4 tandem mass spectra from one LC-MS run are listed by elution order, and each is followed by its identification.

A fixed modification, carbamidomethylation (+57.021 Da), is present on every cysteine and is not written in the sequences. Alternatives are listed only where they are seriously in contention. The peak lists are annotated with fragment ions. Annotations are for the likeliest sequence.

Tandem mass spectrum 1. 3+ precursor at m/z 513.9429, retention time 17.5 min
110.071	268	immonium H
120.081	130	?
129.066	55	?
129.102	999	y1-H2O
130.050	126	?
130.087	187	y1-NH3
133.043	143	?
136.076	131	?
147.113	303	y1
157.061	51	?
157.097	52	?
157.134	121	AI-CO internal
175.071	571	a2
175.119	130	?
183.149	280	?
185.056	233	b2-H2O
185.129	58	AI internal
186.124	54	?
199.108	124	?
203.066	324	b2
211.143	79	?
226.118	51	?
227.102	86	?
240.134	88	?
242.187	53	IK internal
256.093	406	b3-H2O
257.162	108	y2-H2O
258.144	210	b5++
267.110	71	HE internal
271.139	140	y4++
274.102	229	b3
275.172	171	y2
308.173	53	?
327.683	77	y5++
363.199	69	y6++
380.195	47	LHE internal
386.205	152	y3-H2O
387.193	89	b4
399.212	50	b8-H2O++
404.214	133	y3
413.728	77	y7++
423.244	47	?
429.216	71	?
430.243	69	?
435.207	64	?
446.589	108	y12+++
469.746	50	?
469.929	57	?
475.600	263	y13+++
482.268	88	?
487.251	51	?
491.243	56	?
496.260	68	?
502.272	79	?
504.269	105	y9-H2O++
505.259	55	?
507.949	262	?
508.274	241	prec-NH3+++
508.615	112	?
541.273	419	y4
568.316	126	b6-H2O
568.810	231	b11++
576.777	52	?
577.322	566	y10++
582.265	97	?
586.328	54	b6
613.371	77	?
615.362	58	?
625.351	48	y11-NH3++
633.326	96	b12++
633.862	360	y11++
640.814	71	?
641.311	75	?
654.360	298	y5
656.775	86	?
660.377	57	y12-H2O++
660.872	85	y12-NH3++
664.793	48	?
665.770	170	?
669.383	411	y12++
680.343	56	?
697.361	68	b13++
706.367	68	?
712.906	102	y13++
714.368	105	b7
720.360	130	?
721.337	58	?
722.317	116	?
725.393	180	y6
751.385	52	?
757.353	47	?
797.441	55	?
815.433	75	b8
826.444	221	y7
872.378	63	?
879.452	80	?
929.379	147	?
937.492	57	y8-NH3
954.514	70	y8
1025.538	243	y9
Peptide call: DSAIKAQTALHEQK [almost certain, 99%]

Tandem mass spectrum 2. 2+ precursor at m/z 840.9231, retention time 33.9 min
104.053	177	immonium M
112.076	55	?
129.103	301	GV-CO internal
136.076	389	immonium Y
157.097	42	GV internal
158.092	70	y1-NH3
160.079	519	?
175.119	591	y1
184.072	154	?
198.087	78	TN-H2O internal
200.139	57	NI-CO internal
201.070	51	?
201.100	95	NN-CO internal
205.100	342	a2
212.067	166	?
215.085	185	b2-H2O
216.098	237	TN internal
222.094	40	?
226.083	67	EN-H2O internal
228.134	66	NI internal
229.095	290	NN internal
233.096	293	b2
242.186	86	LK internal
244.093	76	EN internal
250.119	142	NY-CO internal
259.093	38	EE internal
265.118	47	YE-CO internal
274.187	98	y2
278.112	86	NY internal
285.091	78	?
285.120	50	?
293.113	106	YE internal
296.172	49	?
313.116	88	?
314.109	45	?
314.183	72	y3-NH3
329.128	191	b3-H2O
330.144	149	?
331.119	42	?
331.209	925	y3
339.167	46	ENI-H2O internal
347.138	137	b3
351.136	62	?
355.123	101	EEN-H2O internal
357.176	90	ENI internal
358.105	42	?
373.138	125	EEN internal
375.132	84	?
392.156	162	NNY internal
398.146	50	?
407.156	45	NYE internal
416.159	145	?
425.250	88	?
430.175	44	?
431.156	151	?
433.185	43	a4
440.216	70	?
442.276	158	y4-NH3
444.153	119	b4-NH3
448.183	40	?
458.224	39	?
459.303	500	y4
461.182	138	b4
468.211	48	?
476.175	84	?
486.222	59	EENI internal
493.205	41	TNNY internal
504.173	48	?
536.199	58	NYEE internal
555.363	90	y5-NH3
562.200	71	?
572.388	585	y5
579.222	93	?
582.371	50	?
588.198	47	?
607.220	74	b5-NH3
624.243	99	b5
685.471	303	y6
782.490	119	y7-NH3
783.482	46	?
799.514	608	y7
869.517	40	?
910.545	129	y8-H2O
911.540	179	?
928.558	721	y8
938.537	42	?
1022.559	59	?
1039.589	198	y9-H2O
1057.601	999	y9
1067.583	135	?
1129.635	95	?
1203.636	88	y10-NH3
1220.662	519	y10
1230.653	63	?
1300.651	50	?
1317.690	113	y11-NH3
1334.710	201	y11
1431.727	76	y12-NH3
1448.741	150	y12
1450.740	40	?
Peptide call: MTNNYEENILKGVR [almost certain, 99%]

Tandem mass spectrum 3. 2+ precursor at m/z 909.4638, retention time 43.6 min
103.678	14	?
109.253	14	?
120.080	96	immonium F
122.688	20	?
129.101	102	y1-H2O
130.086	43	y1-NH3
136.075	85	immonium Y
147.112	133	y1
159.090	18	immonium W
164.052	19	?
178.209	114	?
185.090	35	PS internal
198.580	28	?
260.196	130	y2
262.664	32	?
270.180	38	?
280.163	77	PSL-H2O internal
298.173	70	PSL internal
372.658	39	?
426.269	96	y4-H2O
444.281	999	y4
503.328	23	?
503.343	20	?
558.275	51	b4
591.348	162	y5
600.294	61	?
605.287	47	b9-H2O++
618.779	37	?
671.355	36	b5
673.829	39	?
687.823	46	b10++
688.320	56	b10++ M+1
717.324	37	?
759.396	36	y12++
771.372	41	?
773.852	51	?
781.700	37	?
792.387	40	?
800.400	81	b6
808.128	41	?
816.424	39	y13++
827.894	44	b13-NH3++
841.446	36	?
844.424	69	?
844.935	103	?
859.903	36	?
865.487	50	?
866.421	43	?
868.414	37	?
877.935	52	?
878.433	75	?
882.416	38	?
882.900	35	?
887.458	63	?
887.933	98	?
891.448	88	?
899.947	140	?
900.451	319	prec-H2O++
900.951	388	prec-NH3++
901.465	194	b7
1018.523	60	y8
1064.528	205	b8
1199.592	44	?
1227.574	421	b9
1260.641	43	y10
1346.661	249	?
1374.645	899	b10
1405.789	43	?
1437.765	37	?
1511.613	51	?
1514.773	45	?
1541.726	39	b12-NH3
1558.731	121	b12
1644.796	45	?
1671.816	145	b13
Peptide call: WNTRIETYYFPSLK [almost certain, 99%]

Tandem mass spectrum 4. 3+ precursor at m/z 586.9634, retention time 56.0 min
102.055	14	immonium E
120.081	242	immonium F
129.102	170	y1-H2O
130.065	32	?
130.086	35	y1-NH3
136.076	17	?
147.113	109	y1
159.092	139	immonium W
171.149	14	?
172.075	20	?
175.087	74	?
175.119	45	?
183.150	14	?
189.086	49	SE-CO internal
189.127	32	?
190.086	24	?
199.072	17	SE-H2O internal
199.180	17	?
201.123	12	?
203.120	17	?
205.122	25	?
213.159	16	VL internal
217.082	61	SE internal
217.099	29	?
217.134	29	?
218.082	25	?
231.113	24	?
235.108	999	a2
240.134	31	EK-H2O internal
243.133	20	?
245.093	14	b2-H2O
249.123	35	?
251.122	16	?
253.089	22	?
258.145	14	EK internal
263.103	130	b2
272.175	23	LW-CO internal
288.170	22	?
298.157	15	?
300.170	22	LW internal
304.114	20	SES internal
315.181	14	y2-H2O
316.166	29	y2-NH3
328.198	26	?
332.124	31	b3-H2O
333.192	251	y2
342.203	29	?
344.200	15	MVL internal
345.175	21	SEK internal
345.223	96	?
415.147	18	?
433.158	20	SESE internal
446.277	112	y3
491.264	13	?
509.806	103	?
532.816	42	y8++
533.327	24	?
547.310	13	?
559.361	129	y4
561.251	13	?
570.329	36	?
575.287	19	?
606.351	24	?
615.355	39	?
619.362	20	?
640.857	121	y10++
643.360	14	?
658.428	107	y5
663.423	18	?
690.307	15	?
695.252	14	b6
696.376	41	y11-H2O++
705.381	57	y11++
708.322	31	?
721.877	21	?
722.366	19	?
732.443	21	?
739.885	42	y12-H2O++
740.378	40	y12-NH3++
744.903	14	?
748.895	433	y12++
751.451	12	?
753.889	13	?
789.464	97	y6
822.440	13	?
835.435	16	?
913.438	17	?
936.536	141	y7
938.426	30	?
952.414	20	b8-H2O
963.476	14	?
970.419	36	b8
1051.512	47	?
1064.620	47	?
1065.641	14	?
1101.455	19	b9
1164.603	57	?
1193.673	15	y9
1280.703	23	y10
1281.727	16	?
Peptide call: DFSESEKFMVLLWK [almost certain, 99%]

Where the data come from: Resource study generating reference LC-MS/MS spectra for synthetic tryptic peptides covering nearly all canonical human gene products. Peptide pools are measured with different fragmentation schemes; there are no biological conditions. For these spectra the fragmentation method was HCD. Source: synthetic peptides.